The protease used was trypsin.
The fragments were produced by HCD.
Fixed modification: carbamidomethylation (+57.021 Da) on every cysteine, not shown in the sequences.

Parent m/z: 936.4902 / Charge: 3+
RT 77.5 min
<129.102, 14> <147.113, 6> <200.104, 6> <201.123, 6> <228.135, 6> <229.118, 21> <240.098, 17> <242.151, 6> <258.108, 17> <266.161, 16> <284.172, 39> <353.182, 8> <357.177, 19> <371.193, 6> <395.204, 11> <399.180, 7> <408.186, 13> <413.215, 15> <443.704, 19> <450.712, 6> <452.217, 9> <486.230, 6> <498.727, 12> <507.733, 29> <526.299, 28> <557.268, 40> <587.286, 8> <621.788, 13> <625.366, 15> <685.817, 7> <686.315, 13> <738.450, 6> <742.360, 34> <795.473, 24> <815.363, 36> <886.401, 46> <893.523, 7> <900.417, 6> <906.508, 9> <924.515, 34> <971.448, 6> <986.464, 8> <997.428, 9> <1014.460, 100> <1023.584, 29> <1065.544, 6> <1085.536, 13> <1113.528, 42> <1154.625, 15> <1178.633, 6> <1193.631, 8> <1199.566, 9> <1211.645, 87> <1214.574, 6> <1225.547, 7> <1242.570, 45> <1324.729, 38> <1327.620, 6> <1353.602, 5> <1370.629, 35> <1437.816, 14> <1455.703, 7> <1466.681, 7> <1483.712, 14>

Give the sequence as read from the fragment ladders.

Precursor (3+) at m/z 936.4902: neutral mass 2806.449 Da.

The y-ion series, read from the C-terminus, with a start of 19.018 (water plus a proton):
y1 147.113: +128.095 = K
y2 284.172: +137.059 = H
y3 413.215: +129.043 = E
y4 526.299: +113.084 = L/I
y5 625.366: +99.067 = V
y6 738.450: +113.084 = L/I
y7 795.473: +57.023 = G
y8 924.515: +129.042 = E
y9 1023.584: +99.069 = V
y10 1154.625: +131.041 = M
y11 1211.645: +57.020 = G
y12 1324.729: +113.084 = L/I
y13 1437.816: +113.087 = L/I
Delta (MH+ - last y): 1369.64 = a gap, not read here

Here is the b series, read from the N-terminus and starting from a proton (1.007):
b 686.315: +685.308 = a gap, not read here
b 815.363: +129.048 = E
b 886.401: +71.038 = A
b 1014.460: +128.059 = Q
b 1113.528: +99.068 = V
b 1242.570: +129.042 = E
b 1370.629: +128.059 = Q
b 1483.712: +113.083 = L/I

Together the steps give [685.308]EAQVEQLLGMVEGLVLEHK, with each open stretch written as its mass. Each L may be isoleucine.

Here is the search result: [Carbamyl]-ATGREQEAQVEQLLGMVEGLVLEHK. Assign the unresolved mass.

685.308 Da is [Carbamyl]-ATGREQ, whose residues add up to 685.314.
Peptide mass: 2806.428 Da (calculated).

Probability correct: 99%
Assignments:
129.102 → y1-H2O
147.113 → y1
200.104 → int AQ
201.123 → int VE-CO
228.135 → int QV
229.118 → int VE
240.098 → int EQ-H2O
242.151 → int QL
258.108 → int EQ
266.161 → y2-H2O
284.172 → y2
353.182 → int EQL-H2O
357.177 → int QVE
371.193 → int EQL
395.204 → y3-H2O
399.180 → b7-H2O^2
408.186 → b7^2
413.215 → y3
443.704 → b8^2
498.727 → b9-H2O^2
507.733 → b9^2
526.299 → y4
557.268 → b10^2
621.788 → b11^2
625.366 → y5
685.817 → b12^2
686.315 → b6
738.450 → y6
742.360 → b13^2
795.473 → y7
815.363 → b7
886.401 → b8
906.508 → y8-H2O
924.515 → y8
986.464 → a9
997.428 → b9-NH3
1014.460 → b9
1023.584 → y9
1085.536 → a10
1113.528 → b10
1154.625 → y10
1193.631 → y11-H2O
1211.645 → y11
1214.574 → a11
1225.547 → b11-NH3
1242.570 → b11
1324.729 → y12
1353.602 → b12-NH3
1370.629 → b12
1437.816 → y13
1466.681 → b13-NH3
1483.712 → b13